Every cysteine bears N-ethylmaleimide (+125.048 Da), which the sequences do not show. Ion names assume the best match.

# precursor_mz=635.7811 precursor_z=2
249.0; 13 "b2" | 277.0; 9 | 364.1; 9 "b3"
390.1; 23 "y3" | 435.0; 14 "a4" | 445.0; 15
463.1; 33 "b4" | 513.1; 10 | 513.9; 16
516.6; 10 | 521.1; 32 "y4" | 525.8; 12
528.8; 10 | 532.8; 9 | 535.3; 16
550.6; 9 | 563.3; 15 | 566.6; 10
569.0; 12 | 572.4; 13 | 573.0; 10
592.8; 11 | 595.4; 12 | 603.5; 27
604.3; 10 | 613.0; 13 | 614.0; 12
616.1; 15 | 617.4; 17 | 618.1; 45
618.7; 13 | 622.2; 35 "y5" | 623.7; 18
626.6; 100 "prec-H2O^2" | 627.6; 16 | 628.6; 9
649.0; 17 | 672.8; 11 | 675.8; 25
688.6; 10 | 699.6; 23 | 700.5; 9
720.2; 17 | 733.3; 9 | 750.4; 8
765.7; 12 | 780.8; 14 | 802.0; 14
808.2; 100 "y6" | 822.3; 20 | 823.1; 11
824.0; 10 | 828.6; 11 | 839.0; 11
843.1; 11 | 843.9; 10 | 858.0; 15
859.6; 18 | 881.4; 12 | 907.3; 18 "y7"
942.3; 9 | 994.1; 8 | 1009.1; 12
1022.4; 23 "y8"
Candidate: M(+15.99)TDVWTMQSR
Confidence in the match: 0.99
Also possible: none found
Modified residues: oxidation on M1; Formula: C52H83N15O18S2; Calculated monoisotopic mass: 1269.5482 Da; Mass error: -0.4 ppm; Intensity explained: 36%; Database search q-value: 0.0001; Neutral mass: 1269.548 Da; Order not fixed by the main ion series: M1-T2, Q8-R10

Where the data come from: The digestion used trypsin. MS instrument: Orbitrap Fusion Lumos | fragmentation: CID. Expect fragment mass errors of up to 0.5 m/z.